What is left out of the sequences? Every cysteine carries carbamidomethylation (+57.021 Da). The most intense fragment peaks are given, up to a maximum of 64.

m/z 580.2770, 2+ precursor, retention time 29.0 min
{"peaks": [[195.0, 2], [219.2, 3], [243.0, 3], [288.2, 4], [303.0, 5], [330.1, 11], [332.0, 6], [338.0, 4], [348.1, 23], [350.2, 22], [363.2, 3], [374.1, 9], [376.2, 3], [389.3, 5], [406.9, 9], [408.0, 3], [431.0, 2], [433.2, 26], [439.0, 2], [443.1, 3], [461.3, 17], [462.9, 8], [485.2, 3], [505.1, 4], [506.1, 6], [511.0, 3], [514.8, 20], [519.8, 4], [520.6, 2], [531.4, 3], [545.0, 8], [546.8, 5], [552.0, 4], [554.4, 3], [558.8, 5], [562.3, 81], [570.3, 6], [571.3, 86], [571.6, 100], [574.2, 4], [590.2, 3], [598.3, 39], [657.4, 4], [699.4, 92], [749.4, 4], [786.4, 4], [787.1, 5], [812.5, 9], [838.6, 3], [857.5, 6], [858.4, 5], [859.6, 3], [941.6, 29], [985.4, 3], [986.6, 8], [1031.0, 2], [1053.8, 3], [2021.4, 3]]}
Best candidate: MSEIHGMAQR (prob. 99%)
Modifications: none; Elemental formula: C46H78N16O15S2; Monoisotopic mass: 1158.5274 Da; Mass error: +10.4 ppm; Share of listed intensity explained: 69%; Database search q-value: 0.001; Organism: Desulfonema magnum; Measured neutral mass: 1158.539 Da
Peak assignments:
219.2	b2
330.1	b3-H2O
348.1	b3
350.2	y6 2+
374.1	y3
406.9	y7 2+
433.2	a4
443.1	b4-H2O
461.3	b4
514.8	y9 2+
562.3	y5
570.3	a5
571.6	p-H2O 2+
598.3	b5
699.4	y6
786.4	b7
812.5	y7
857.5	b8
941.6	y8
985.4	b9

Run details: The origin of the sample is Desulfonema magnum str. Montpellier. The study asks how the sulfate-reducing Desulfobacteraceae family achieves its broad substrate range, using proteogenomics of six representative species grown on many substrates. This dataset holds shotgun proteomes of Desulfonema magnum cells grown with different single organic substrates (aliphatic acids and aromatic compounds), one run per substrate here. Recorded for this sample: material: cells; medium: phenylacetate; extract: whole-cell lysate, in-solution tryptic digest (shotgun). The peptides come from proteins digested with trypsin. The experiment used Bruker Daltonics amaZon series as its mass spectrometer. Fragment m/z values are accurate only to about 0.5.